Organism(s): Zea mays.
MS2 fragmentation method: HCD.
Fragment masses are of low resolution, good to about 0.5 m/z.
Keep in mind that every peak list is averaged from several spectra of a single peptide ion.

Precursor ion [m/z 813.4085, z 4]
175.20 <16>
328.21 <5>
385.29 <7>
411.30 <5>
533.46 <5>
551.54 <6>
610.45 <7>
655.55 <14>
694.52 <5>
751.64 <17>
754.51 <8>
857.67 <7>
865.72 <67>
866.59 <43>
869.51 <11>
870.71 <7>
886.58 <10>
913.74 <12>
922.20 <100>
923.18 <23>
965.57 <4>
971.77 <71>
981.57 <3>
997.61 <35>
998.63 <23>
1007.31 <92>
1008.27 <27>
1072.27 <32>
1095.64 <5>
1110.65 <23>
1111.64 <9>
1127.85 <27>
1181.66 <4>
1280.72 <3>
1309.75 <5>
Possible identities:
  KPTEGPQQMIQAVLNNATVETDNPDLRDR | 90%
Modifications: none | Formula: C135H224N42O49S | Matched intensity: 72% | Cleavages seen: 10 of 28 | Order taken from the database: K1-P6, Q7-M9, A17-E20, T21-D28
Explained peaks: 175.20 y1, 551.54 y9^2, 610.45 b6, 655.55 b12^2, 751.64 y13^2, 754.51 y6-NH3, 865.72 y15^2, 913.74 y24^3 or y16-NH3^2, 922.20 y16^2, 971.77 y17^2, 997.61 b9, 998.63 b9+i, 1007.31 y18^2, 1110.65 b10, 1111.64 b10+i, 1127.85 y20^2, 1309.75 b12